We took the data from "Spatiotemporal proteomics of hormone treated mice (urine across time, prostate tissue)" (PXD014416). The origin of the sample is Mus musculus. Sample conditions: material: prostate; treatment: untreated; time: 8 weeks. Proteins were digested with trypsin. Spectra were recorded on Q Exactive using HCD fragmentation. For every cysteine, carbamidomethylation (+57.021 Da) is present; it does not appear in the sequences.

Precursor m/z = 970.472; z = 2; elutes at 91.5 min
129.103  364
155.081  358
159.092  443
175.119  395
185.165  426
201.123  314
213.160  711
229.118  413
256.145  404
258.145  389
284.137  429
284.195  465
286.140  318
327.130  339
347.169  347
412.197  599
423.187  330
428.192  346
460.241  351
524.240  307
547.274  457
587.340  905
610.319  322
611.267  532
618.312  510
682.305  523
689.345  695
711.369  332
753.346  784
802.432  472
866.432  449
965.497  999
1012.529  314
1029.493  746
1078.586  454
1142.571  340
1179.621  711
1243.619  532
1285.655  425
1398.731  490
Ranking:
1. IDGPWQTIYLAASTM[+15.9949]EK, 0.99
Explained intensity: 61%; Backbone bonds with an ion: 11 of 16; From protein: Probasin (Pbsn, O08976); Position in protein: 26-42; Organism: Mus musculus; Observed mass: 1938.929 Da; Order taken from the database: I1-D2, P4-Q6, M15-K17
Labelled peaks: y3 = 423.187; y4 = 524.240; y5 = 611.267; y6 = 682.305; y7 = 753.346; y8 = 866.432; y9 = 1029.493; y10 = 1142.571; y11 = 1243.619; b2 = 229.118; b3 = 286.140; y1-H2O = 129.103; y4-CH4SO = 460.241; y5-CH4SO = 547.274; y6-CH4SO = 618.312; y7-CH4SO = 689.345; y8-CH4SO = 802.432; y9-CH4SO = 965.497; y11-CH4SO = 1179.621; a2 = 201.123; a3 = 258.145; internal PWQ = 412.197; imm(W) = 159.092
Likely also present: VEGSAVICLTSLTFTTNK, 2+, precursor 971.01. Ions: y5 = 610.319; y6 = 711.369; y9 = 1012.529; y12 = 1398.731